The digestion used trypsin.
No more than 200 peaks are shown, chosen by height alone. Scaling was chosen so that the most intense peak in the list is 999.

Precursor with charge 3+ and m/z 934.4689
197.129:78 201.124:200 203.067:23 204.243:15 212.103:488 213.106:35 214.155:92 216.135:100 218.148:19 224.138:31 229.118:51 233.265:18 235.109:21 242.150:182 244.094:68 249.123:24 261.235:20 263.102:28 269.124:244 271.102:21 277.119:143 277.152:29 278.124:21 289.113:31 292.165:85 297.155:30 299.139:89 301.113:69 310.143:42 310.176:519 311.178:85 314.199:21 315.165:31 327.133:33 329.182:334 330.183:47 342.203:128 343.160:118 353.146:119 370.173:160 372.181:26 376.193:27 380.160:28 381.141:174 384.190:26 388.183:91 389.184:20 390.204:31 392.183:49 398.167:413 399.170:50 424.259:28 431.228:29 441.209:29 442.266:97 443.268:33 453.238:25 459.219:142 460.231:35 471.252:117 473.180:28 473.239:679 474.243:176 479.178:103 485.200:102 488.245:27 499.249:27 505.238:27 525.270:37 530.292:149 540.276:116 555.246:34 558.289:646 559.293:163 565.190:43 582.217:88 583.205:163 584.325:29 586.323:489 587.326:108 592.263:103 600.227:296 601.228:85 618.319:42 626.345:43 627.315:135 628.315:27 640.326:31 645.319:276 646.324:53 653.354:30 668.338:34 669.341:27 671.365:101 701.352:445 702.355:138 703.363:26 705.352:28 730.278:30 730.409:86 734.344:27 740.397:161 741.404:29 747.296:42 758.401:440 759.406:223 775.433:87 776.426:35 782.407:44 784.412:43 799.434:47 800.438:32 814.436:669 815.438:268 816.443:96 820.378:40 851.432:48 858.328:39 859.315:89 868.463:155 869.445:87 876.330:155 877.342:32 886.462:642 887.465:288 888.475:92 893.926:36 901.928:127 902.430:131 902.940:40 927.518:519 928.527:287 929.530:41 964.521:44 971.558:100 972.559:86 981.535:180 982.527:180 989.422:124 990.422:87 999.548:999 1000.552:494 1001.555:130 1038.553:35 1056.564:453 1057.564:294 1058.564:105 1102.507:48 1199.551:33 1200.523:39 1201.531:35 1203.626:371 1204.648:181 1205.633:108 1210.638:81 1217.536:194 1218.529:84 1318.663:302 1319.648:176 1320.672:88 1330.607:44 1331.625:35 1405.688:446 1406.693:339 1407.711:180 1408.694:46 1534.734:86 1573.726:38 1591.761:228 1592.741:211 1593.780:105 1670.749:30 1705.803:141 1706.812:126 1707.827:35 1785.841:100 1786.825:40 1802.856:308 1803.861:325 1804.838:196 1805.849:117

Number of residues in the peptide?
The peptide is 25 residues long.

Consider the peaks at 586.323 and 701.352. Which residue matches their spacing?
For a gap of 115.029, the match is aspartate (D), with residue mass 115.027.

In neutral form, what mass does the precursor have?
With 1.00728 as the proton mass, (m/z − 1.00728) × 3 = 2800.385 Da.

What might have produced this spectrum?
#1 SKGDAVSIQLPNGESDFEILDIYYK, almost certain

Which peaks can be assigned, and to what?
[(201.12, "internal-SI"), (203.07, "internal-SD"), (212.10, "internal-PN"), (213.11, "internal-PN iso1"), (214.16, "internal-IQ-CO"), (216.14, "b2"), (229.12, "internal-LD"), (235.11, "internal-DF-CO"), (242.15, "internal-IQ"), (244.09, "internal-GDA"), (249.12, "internal-FE-CO"), (263.10, "internal-DF"), (269.12, "internal-PNG"), (277.12, "internal-FE"), (278.12, "internal-FE iso1"), (292.17, "y2-H2O"), (299.14, "internal-YY-CO"), (301.11, "internal-NGE"), (310.18, "y2"), (311.18, "y2 iso1"), (327.13, "internal-YY"), (329.18, "internal-SIQ"), (330.18, "internal-SIQ iso1"), (342.20, "internal-ILD"), (343.16, "internal-GDAV"), (370.17, "b4-H2O"), (388.18, "b4"), (389.18, "b4 iso1"), (390.20, "internal-FEI"), (392.18, "internal-DIY"), (398.17, "internal-PNGE"), (399.17, "internal-PNGE iso1"), (431.23, "a5"), (441.21, "b5-H2O"), (442.27, "internal-SIQL"), (443.27, "internal-SIQL iso1"), (459.22, "b5"), (473.24, "y3"), (474.24, "y3 iso1"), (479.18, "internal-ESDF"), (485.20, "internal-PNGES"), (530.29, "a6"), (540.28, "b6-H2O"), (555.25, "internal-DIYY"), (558.29, "b6"), (559.29, "b6 iso1"), (586.32, "y4"), (587.33, "y4 iso1"), (600.23, "internal-PNGESD"), (601.23, "internal-PNGESD iso1"), (627.32, "b7-H2O"), (628.32, "b7-H2O iso1"), (645.32, "b7"), (646.32, "b7 iso1"), (701.35, "y5"), (702.36, "y5 iso1"), (703.36, "y5 iso2"), (730.41, "a8"), (740.40, "b8-H2O"), (741.40, "b8-H2O iso1"), (758.40, "b8"), (759.41, "b8 iso1"), (814.44, "y6"), (815.44, "y6 iso1"), (816.44, "y6 iso2"), (869.45, "b9-NH3"), (886.46, "b9"), (887.47, "b9 iso1"), (888.48, "b9 iso2"), (901.93, "y15++"), (902.43, "y15++ iso1"), (927.52, "y7"), (928.53, "y7 iso1"), (929.53, "y7 iso2"), (971.56, "a10"), (972.56, "a10 iso1"), (981.54, "b10-H2O"), (982.53, "b10-NH3"), (999.55, "b10"), (1000.55, "b10 iso1"), (1001.56, "b10 iso2"), (1038.55, "y8-H2O"), (1056.56, "y8"), (1057.56, "y8 iso1"), (1058.56, "y8 iso2"), (1203.63, "y9"), (1210.64, "b12"), (1318.66, "y10"), (1405.69, "y11"), (1406.69, "y11 iso1"), (1534.73, "y12"), (1591.76, "y13"), (1705.80, "y14"), (1706.81, "y14 iso1"), (1707.83, "y14 iso2"), (1785.84, "y15-NH3"), (1802.86, "y15"), (1803.86, "y15 iso1")]

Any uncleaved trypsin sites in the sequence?
1, namely after K2.